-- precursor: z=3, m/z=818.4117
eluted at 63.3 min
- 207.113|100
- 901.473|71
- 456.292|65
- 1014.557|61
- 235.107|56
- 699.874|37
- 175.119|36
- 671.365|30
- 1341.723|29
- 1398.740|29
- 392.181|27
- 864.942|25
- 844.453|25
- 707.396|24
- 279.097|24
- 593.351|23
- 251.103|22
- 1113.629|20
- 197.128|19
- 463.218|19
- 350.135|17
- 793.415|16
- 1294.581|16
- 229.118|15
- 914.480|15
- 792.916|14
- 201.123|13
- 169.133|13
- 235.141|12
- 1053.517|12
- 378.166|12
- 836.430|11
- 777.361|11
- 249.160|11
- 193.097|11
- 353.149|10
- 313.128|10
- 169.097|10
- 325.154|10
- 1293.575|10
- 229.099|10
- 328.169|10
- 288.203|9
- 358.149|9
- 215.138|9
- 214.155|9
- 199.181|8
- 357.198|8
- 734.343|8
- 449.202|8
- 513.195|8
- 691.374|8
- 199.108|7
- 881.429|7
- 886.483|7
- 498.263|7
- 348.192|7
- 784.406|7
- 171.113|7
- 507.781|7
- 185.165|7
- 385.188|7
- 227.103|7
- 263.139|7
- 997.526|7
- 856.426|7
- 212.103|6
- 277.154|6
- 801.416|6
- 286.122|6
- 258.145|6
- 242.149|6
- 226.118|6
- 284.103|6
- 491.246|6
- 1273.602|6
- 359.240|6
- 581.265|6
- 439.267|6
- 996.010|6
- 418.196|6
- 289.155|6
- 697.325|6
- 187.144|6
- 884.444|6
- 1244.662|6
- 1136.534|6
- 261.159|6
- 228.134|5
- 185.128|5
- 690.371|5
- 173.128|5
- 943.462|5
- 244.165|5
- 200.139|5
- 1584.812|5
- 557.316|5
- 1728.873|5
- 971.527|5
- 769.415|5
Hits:
- AYIDYVGSWGPMVLGHNHPAIR [0.99]
Theoretical neutral mass: 2452.2110 Da | Error: +0.9 ppm | Backbone bonds with an ion: 20 of 21 | Protein: Glutamate-1-semialdehyde 2,1-aminomutase (hemL, Q8X4V5) | Residues: 51-72 | Precursor neutral mass: 2452.213 Da
Annotated peaks: 169.10 = int. PA, 171.11 = int. LG, 175.12 = y1, 185.13 = int. AI, 201.12 = int. ID-CO, 207.11 = a2, 229.10 = int. PM, 229.12 = int. ID, 235.11 = b2, 249.16 = int. YI-CO, 251.10 = int. DY-CO, 263.14 = int. YV, 277.15 = int. YI, 279.10 = int. DY, 286.12 = int. GPM, 288.20 = y2, 328.17 = int. PMV, 348.19 = b3, 359.24 = y3, 378.17 = int. DYV, 385.19 = int. GPMV, 392.18 = int. YID, 439.27 = y4-NH3, 456.29 = y4, 463.22 = b4, 491.25 = int. IDYV, 507.78 = y9^2, 557.32 = y10^2, 593.35 = y5, 671.37 = y12^2, 690.37 = y6-NH3, 699.87 = y13^2, 707.40 = y6, 784.41 = y14-NH3^2, 792.92 = y14^2, 793.42 = y14^2 isotope, 836.43 = y15^2, 844.45 = y7, 856.43 = y16-NH3^2, 864.94 = y16^2, 884.44 = y8-NH3, 901.47 = y8, 914.48 = y17^2, 996.01 = y18^2, 997.53 = y9-NH3, 1014.56 = y9, 1053.52 = y19^2, 1113.63 = y10, 1244.66 = y11, 1341.72 = y12, 1398.74 = y13, 1584.81 = y14, 1728.87 = y16

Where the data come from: The material is from Escherichia coli. Proteins were subjected to digestion with trypsin. Mass spectrometer: Q Exactive. Fragmentation method: HCD.